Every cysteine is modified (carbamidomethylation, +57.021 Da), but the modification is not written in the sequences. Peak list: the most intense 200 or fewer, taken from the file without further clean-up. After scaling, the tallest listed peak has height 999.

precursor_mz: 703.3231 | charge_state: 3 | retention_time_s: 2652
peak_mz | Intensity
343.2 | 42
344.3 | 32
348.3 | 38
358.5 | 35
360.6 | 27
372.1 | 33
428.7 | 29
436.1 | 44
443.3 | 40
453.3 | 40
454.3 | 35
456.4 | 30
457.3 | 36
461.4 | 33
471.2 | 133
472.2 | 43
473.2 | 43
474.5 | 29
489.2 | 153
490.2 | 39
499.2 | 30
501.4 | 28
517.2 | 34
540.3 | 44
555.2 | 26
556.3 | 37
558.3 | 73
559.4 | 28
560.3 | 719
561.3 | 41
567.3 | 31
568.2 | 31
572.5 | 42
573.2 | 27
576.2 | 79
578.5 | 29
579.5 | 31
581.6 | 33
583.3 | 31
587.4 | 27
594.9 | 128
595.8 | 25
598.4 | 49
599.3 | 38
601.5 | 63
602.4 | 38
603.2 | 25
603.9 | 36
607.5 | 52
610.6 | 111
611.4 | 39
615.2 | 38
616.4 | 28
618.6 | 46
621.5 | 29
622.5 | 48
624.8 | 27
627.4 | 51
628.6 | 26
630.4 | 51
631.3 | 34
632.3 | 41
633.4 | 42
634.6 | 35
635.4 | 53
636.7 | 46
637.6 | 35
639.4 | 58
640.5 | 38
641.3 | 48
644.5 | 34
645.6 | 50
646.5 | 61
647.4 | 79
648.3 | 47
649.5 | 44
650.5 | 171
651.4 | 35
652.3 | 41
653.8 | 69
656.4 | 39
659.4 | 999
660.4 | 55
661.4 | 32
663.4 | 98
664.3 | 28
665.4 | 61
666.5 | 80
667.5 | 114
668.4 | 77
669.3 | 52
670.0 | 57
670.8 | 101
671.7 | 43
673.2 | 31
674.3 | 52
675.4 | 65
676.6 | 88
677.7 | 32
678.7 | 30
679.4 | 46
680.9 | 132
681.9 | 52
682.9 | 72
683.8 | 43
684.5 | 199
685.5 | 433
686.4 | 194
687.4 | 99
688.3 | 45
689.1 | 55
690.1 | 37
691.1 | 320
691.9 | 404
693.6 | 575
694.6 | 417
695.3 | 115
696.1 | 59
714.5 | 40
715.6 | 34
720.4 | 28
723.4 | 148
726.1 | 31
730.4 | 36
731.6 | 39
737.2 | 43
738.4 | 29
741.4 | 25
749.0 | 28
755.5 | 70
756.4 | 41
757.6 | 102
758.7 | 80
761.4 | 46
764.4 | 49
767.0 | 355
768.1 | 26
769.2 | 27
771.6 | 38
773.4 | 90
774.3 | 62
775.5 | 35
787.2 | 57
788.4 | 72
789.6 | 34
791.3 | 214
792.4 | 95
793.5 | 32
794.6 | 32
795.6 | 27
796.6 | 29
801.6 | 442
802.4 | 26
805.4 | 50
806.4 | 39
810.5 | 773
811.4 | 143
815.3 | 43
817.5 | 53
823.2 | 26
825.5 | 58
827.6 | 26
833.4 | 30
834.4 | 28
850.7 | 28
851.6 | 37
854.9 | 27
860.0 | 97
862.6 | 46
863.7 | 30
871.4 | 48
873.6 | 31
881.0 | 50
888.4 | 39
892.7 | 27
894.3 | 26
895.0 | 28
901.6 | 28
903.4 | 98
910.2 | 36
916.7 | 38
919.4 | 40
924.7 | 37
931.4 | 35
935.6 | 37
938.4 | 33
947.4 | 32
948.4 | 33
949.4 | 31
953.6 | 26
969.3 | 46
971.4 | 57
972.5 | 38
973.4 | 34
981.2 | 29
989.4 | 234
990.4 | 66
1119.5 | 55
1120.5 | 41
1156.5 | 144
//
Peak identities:
1119.5 → y_11
560.3 → y_11²⁺
610.6 → y_12²⁺
659.4 → y_13²⁺
723.4 → y_15²⁺
810.5 → y_17²⁺
860.0 → y_18²⁺
903.4 → y_19²⁺
489.2 → b_5
663.4 → b_7
791.3 → b_9
989.4 → b_11
667.5 → b_14²⁺
801.6 → y_17-H2O²⁺
471.2 → b_5-H2O
767.0 → y_16²⁺ or b_16²⁺
472.2 → b_5-H2O+i
490.2 → b_5+i
664.3 → b_7+i
792.4 → b_9+i
990.4 → b_11+i
1120.5 → y_11+i
ID: SSQSVSSGAPTPCSQADISGGK (near certain)
PTMs: only the fixed ones
Formula: C83H138N26O36S
Calculated monoisotopic mass: 2106.9488 Da
Error: -0.6 ppm
Intensity explained: 33%
Bond coverage: 8 of 21
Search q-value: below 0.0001

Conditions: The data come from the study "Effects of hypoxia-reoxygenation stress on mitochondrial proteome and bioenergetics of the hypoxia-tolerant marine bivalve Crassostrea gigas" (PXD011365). The sample was taken from Magallana gigas. Experimental condition: material: gill mitochondria; extract: phosphoprotein-enriched mitochondrial proteins. The sample was digested using trypsin. Which fragmentation method? CID. MS2 resolution: low (0.5 m/z tolerance).